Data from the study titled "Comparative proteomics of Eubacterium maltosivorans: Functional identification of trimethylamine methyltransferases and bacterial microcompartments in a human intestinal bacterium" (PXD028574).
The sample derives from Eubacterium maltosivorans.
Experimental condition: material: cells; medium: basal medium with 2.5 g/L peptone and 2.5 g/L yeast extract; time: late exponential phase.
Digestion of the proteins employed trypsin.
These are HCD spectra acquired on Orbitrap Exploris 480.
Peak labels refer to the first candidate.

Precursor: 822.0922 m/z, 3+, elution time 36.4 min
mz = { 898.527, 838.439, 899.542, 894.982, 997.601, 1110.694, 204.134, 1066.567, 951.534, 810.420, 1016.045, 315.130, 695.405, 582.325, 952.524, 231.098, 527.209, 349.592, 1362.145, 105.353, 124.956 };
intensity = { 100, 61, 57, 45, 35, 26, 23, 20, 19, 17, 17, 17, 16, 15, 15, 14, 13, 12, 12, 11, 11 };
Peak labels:
- y2, 204.134
- y8, 898.527
- y9, 997.601
- y10, 1110.694
- y14^2, 838.439
- y15^2, 894.982
- y17^2, 1016.045
- y18^2, 1066.567
- b4-H2O, 315.130
- internal TE, 231.098
- internal PKENL, 582.325
- internal PKENLL, 695.405
Candidates, best first:
#1 GSSTTELIFEDC[Propionamide]IVPKENLLGK, probability 35%